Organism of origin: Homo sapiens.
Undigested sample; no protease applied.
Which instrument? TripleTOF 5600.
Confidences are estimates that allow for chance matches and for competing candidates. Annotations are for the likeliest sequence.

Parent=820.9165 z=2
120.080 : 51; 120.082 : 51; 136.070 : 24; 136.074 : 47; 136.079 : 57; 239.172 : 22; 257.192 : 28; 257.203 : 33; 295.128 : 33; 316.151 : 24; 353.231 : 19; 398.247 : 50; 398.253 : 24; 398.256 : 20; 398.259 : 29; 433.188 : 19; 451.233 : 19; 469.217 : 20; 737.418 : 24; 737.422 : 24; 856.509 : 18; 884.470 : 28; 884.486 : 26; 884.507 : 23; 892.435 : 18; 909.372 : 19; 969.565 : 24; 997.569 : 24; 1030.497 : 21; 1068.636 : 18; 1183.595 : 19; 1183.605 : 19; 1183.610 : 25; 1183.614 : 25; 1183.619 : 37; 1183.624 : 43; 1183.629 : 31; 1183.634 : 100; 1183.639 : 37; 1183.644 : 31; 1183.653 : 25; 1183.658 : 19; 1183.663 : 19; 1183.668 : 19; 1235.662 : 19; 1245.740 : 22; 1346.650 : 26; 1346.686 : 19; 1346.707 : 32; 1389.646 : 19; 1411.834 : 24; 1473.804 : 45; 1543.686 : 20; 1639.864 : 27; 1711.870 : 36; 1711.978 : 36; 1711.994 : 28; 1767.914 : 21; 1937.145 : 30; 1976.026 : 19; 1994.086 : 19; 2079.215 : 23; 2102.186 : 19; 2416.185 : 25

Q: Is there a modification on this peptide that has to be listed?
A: None.

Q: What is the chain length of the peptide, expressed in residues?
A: 13 residues long.

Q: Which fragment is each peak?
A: 295.13 [y2 +FE], 398.25 [b3 +RQI], 737.42 [b6 +PQN], 884.47 [b7 +F], 997.57 [b8 +I], 1068.64 [b9 +A], 1183.62 [b10 +D], 1346.69 [b11 +Y], 969.57 [a8], 120.08 [imm. F], 136.07 [imm. Y]

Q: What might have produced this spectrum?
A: RQIPQNFIADYFE
Confidence in the match: very strong, 99%
Other possibilities: n/a